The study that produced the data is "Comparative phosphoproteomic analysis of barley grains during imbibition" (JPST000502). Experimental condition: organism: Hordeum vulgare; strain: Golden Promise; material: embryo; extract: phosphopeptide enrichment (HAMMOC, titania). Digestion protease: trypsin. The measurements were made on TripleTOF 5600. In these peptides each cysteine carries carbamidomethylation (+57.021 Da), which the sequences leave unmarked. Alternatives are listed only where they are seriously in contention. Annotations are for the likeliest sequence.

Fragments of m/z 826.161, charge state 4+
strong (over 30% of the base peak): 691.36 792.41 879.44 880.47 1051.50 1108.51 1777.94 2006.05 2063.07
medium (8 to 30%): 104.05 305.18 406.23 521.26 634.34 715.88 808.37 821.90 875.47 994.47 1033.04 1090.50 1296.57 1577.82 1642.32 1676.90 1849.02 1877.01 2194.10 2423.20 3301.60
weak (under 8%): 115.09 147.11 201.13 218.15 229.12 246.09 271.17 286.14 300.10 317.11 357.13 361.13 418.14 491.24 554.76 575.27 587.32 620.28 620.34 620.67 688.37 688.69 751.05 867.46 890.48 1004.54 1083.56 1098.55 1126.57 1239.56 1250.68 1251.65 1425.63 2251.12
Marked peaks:
147.11 → y1
218.15 → y2
305.18 → y3
406.23 → y4
521.26 → y5
634.34 → y6
691.36 → y7
792.41 → y8
879.44 → y9
994.47 → y10
1051.50 → y11
1108.51 → y12
554.76 → y12 2+
1239.56 → y13
620.28 → y13 2+
1296.57 → y14
1425.63 → y15
715.88 → b15 2+
1577.82 → b16
1676.90 → b17
1777.94 → b18
1877.01 → b19
2006.05 → b20
2063.07 → b21
688.37 → b21 3+
2194.10 → b22
2251.12 → b23
751.05 → b23 3+
2423.20 → b25
201.13 → y2-NH3
1090.50 → y12-H2O
1250.68 → b14-NH3
880.47 → b18-H2O 2+
1849.02 → a19
821.90 → prec-NH3 4+
3301.60 → prec
229.12 → int VE
246.09 → int GMG
286.14 → int VEG
317.11 → int GGDS
104.05 → imm. M
Rank 1: AAGVGAARAVSREAYFVTVEGMGGDSTGLDTSAK, firm
Monoisotopic mass: 3300.6045 Da; Intensity explained: 87%; Residues the ladder does not order: A1-Y15